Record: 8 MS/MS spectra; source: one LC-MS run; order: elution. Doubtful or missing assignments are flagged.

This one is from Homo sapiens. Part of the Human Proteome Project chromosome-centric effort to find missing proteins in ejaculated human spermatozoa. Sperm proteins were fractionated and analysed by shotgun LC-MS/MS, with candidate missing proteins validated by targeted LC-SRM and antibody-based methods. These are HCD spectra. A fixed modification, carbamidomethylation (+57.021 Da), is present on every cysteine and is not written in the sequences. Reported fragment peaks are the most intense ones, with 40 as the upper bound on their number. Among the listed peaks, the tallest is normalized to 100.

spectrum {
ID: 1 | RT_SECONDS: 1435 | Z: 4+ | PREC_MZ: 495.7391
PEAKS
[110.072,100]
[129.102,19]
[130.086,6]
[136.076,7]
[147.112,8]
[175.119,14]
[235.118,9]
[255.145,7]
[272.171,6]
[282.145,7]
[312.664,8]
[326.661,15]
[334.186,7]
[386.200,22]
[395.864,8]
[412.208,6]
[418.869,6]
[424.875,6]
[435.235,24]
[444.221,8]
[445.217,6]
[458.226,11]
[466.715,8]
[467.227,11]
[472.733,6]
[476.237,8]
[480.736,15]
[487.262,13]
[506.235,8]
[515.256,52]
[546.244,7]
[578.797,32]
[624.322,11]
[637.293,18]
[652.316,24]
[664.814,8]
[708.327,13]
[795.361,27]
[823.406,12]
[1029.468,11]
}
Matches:
* RSEAAHPTTPHSASDYPR 99%
PTMs: none
Intensity explained: 70%
Neutral mass: 1978.927 Da
Explained peaks: 110.072 immonium H, 136.076 immonium Y, 175.119 y1, 235.118 int(HP), 255.145 y2-NH3, 272.171 y2, 326.661 b6²⁺, 395.864 b11³⁺, 424.875 b12³⁺, 435.235 y3, 444.221 b4, 466.715 y8²⁺, 467.227 b9-H2O²⁺, 476.237 b9²⁺, 487.262 a5, 506.235 y9-H2O²⁺, 515.256 b5, 624.322 a6, 637.293 y5, 652.316 b6, 664.814 y12²⁺, 708.327 y6, 795.361 y7, 1029.468 y9

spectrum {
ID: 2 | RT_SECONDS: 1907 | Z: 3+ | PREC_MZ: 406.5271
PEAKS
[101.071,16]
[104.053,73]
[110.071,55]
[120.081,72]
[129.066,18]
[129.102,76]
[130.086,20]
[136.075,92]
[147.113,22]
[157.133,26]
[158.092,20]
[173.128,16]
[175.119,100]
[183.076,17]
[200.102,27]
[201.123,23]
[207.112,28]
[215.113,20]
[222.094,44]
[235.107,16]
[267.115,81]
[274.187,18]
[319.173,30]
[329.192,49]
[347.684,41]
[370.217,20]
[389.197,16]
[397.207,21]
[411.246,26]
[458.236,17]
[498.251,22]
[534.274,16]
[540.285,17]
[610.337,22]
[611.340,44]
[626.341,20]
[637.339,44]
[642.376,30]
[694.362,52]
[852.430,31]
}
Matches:
* MYAGTGPEHVR 90%
PTMs: none
Intensity explained: 54%
Neutral mass: 1216.559 Da
Explained peaks: 101.071 int(AG-CO), 104.053 immonium M, 110.071 immonium H, 129.066 int(AG), 136.075 immonium Y, 158.092 y1-NH3, 175.119 y1, 207.112 int(YA-CO), 235.107 int(YA), 267.115 a2, 274.187 y2, 319.173 y5²⁺, 347.684 y6²⁺, 411.246 y3, 540.285 y4, 637.339 y5, 694.362 y6, 852.430 y8

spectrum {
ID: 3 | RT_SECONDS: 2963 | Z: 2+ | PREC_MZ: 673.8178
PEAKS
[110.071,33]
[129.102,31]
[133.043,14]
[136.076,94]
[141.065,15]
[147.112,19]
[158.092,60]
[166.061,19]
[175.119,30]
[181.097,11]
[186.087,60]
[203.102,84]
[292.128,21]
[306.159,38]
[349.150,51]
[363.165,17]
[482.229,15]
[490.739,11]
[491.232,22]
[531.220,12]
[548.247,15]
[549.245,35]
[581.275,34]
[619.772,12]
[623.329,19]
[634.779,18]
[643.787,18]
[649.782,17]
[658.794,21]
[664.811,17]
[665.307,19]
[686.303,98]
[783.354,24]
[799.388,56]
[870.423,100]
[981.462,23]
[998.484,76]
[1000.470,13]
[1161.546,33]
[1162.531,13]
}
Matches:
* NAYQAIHNEMR 99%
PTMs: none
Intensity explained: 73%
Neutral mass: 1345.621 Da
Explained peaks: 110.071 immonium H, 136.076 immonium Y, 158.092 a2, 175.119 y1, 186.087 b2, 292.128 int(YQ), 306.159 y2, 349.150 b3, 363.165 int(AYQ), 490.739 y8-H2O²⁺, 491.232 y8-NH3²⁺, 531.220 b5-NH3, 548.247 b5, 549.245 y4, 581.275 y9²⁺, 664.811 prec-H2O²⁺, 665.307 prec-NH3²⁺, 686.303 y5, 799.388 y6, 870.423 y7, 981.462 y8-NH3, 998.484 y8, 1161.546 y9

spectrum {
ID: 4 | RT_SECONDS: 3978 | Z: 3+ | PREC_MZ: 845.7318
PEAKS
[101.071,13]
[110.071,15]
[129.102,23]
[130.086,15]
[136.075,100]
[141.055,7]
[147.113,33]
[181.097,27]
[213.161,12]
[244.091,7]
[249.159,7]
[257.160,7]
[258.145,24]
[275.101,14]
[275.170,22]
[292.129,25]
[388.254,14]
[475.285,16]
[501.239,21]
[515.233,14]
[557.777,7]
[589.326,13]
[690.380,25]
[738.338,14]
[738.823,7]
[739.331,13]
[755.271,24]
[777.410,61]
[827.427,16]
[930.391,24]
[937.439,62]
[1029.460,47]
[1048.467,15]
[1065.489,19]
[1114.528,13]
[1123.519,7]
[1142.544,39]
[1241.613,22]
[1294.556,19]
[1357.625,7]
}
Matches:
* YQDSLGHEVIVNN(deam)QCSTNSLQK 55%
* YQDSLGHEVIVN(deam)NQCSTNSLQK 40%
Neutral mass: 2534.174 Da
Explained peaks (best match): 101.071 immonium Q, 110.071 immonium H, 129.102 y1-H2O, 130.086 y1-NH3, 136.075 immonium Y, 147.113 y1, 213.161 int(VI), 244.091 int(QD), 257.160 y2-H2O, 258.145 y2-NH3, 275.101 b2-NH3, 275.170 y2, 292.129 b2, 388.254 y3, 475.285 y4, 515.233 b9²⁺, 589.326 y5, 690.380 y6, 777.410 y7, 930.391 b8, 937.439 y8, 1029.460 b9, 1048.467 y9-NH3, 1065.489 y9, 1142.544 b10, 1241.613 b11, 1294.556 y11

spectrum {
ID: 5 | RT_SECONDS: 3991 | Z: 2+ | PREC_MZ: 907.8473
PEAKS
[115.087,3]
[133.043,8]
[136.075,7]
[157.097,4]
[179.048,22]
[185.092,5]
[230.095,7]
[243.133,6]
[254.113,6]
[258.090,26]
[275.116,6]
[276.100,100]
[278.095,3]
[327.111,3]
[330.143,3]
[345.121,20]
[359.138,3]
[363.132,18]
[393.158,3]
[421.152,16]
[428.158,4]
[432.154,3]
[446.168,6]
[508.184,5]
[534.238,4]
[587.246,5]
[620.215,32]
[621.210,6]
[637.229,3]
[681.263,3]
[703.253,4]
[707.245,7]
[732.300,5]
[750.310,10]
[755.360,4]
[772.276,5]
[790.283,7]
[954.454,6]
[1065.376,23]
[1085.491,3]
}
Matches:
* IESPCYPCTSPCSPC 99%
PTMs: only the fixed ones
Intensity explained: 82%
Neutral mass: 1813.680 Da
Explained peaks: 133.043 immonium C(cam), 136.075 immonium Y, 157.097 int(SP-CO), 179.048 y1, 185.092 int(SP), 243.133 b2, 258.090 y2-H2O, 276.100 y2, 345.121 y3-H2O, 359.138 int(PCT), 363.132 y3, 421.152 int(PCY), 432.154 int(SPCS), 446.168 int(PCTS), 508.184 int(SPCY), 587.246 b5, 620.215 y5, 703.253 int(PCTSPC), 707.245 y6, 732.300 b6-H2O, 750.310 b6, 790.283 y7-H2O, 1065.376 y9

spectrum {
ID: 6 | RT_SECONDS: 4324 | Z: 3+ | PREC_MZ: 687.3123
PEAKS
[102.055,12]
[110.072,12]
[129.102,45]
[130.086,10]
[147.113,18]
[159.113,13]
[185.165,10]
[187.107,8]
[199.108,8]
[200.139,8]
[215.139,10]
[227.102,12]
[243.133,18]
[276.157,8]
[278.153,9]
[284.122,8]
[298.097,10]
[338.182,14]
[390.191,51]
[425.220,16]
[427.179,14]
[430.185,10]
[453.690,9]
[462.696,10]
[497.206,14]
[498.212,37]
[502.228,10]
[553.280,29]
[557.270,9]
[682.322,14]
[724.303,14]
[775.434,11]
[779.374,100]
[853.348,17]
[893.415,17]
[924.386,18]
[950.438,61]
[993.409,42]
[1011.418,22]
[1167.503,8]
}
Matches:
* SIHCPEEASVGNPEGAFMK 99%
PTMs: only the fixed ones
Intensity explained: 89%
Neutral mass: 2058.915 Da
Explained peaks: 102.055 immonium E, 110.072 immonium H, 129.102 y1-H2O, 130.086 y1-NH3, 147.113 y1, 159.113 int(SV-CO), 187.107 int(SV), 199.108 int(PE-CO), 227.102 int(PE), 278.153 y2, 284.122 int(PEG), 298.097 int(HC), 338.182 b3, 390.191 y7²⁺, 425.220 y3, 427.179 b7²⁺, 453.690 b8-H2O²⁺, 462.696 b8²⁺, 497.206 b9-H2O²⁺, 498.212 b4, 502.228 int(PEGAF), 553.280 y5, 682.322 y6, 724.303 b6, 779.374 y7, 853.348 b7, 893.415 y8, 924.386 b8, 950.438 y9, 993.409 b9-H2O, 1011.418 b9, 1167.503 b11

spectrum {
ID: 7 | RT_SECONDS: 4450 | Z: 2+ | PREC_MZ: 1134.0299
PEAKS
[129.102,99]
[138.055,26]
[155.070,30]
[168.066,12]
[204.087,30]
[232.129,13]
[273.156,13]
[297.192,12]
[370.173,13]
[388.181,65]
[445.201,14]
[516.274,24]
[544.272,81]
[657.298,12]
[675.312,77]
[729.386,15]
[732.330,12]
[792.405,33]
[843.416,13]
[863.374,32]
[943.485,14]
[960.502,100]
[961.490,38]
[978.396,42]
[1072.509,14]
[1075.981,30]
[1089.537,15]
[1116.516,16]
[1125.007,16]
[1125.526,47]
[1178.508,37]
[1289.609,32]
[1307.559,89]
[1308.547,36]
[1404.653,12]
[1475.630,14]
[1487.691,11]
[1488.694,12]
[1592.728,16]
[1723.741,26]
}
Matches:
* SGKDGVMGMN(deam)SIEPAKETTTNV 99%
PTMs: deamidation on N10
Intensity explained: 65%
Neutral mass: 2266.045 Da
Explained peaks: 232.129 y2, 273.156 b3, 297.192 int(PAK), 370.173 b4-H2O, 388.181 b4, 445.201 b5, 516.274 a6, 544.272 b6, 657.298 b7-H2O, 675.312 b7, 732.330 b8, 792.405 y7, 863.374 b9, 943.485 y9-NH3, 960.502 y9, 978.396 b10, 1072.509 y10-NH3, 1089.537 y10, 1125.007 prec-H2O²⁺, 1125.526 prec-NH3²⁺, 1178.508 b12, 1307.559 b13, 1475.630 b15, 1592.728 y15

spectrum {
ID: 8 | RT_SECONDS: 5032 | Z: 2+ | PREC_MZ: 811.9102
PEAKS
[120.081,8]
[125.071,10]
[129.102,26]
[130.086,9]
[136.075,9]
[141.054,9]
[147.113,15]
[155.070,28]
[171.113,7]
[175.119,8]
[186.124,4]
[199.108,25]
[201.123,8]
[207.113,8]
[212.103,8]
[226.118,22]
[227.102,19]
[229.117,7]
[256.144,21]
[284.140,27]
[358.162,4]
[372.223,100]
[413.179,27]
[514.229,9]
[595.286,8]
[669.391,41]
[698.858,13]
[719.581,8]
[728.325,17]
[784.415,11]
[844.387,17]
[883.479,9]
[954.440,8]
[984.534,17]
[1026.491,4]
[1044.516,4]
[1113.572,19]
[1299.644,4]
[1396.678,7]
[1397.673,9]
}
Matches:
* PEPWETVDPTVPQK 99%
PTMs: none
Intensity explained: 72%
Neutral mass: 1621.806 Da
Explained peaks: 129.102 y1-H2O, 130.086 y1-NH3, 147.113 y1, 199.108 a2, 201.123 int(TV), 226.118 int(PQ), 227.102 b2, 256.144 int(PW-CO), 284.140 int(PW), 372.223 y3, 413.179 int(EPW), 514.229 int(PWET), 669.391 y6, 698.858 y12²⁺, 728.325 int(PWETVD), 784.415 y7, 883.479 y8, 984.534 y9, 1113.572 y10, 1299.644 y11